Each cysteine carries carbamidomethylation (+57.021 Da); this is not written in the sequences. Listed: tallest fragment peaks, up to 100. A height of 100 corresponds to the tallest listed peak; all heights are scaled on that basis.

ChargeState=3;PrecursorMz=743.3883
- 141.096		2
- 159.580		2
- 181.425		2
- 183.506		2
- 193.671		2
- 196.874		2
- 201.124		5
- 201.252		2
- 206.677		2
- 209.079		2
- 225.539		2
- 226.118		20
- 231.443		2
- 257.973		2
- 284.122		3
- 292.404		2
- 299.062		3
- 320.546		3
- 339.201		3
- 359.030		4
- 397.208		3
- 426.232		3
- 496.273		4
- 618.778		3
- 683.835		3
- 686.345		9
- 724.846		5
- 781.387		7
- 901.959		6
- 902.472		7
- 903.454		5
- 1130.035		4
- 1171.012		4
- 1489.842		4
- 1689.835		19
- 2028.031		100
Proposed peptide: ISPQIQLSGQTEQTQKAGEGK
Assignment confidence: high
PTMs: none
Formula: C93H158N28O35
Intensity explained: 66%
Backbone bonds with an ion: 5 of 20
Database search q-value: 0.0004
Source protein: Cornulin (CRNN, Q9UBG3)
Position in protein: 179-199
Taxon: Homo sapiens
Precursor neutral mass: 2227.143 Da
Residues the ladder does not order: I1-S2, P3-Q4, S8-K21
Peaks accounted for:
201.124	b2
226.118	int. PQ
339.201	int. PQI
426.232	b4
724.846	y14^2+
781.387	y15^2+
901.959	y17^2+
1689.835	y16
2028.031	y19

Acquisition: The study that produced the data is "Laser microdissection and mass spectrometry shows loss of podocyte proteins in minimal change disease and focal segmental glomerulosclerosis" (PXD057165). Species of origin: Homo sapiens. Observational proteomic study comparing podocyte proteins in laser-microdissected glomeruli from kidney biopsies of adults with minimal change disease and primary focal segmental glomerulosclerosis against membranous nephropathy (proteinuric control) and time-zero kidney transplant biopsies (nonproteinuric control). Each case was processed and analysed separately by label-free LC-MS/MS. The sample: material: kidney glomeruli (laser-microdissected, FFPE biopsy); clinical group: membranous nephropathy. Protein cleavage by trypsin. Instrument | Q Exactive.